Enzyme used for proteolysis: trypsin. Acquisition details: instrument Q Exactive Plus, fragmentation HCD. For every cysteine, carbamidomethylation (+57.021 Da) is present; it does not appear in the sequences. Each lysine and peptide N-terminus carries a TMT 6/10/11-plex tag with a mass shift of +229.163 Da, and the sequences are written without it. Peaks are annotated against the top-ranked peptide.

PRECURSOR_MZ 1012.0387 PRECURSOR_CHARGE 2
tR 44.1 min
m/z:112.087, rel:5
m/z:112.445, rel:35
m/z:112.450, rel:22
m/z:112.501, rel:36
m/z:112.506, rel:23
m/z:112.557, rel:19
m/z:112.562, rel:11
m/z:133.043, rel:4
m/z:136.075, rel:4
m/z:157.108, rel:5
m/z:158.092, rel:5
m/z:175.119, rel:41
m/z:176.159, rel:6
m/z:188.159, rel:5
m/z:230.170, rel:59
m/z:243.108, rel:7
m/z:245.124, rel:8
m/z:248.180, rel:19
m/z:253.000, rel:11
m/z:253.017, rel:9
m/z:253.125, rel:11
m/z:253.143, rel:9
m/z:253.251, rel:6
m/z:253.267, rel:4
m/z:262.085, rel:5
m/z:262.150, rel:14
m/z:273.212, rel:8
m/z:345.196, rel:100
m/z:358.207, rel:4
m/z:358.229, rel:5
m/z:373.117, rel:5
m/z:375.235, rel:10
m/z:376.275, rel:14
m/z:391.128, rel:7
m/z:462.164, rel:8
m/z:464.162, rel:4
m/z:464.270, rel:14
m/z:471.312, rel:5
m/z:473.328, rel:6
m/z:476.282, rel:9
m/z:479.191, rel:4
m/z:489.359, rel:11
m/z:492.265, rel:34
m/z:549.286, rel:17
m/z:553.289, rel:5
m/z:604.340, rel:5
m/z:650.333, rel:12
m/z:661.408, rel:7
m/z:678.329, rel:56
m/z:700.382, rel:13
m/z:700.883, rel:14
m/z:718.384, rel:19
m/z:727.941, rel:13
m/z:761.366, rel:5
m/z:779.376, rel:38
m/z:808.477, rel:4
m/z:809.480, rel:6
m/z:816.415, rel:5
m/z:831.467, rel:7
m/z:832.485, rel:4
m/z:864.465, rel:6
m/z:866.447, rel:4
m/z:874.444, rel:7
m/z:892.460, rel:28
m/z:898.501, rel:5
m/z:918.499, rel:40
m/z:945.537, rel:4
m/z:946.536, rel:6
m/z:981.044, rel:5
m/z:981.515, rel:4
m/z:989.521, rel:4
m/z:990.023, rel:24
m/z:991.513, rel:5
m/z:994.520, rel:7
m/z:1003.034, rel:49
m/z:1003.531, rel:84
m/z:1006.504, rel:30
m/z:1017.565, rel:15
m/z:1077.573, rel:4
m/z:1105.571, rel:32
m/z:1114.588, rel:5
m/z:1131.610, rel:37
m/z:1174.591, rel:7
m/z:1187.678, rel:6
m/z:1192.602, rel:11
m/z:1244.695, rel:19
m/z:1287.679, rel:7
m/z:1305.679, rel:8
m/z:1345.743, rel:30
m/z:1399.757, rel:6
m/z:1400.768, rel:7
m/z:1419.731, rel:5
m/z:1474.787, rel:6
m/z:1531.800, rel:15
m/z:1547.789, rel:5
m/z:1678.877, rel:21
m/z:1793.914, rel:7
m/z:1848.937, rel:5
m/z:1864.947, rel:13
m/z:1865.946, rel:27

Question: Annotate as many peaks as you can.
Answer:
  112.087 imm R-NH3
  157.108 y1-H2O
  158.092 y1-NH3
  175.119 y1
  230.170 tag ion
  243.108 int NQ
  245.124 y2-NH3
  262.150 y2
  345.196 b1
  358.207 y3-NH3
  375.235 y3
  464.270 a2
  476.282 y4
  492.265 b2
  549.286 b3
  604.340 y5
  650.333 a4
  678.329 b4
  718.384 y6
  761.366 b5-H2O
  779.376 b5
  831.467 y7
  864.465 a6
  874.444 b6-H2O
  892.460 b6
  918.499 y8
  1003.034 prec-H2O++
  1003.531 prec-H2O++ iso1
  1006.504 b7
  1017.565 y9
  1077.573 a8
  1105.571 b8
  1114.588 y10-NH3
  1131.610 y10
  1174.591 b9-H2O
  1192.602 b9
  1244.695 y11
  1287.679 b10-H2O
  1305.679 b10
  1345.743 y12
  1419.731 b11
  1474.787 y13
  1531.800 y14
  1547.789 b12
  1678.877 y15
  1848.937 b15

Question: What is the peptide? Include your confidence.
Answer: DFGETINVSINQTLSR (prob. 99%)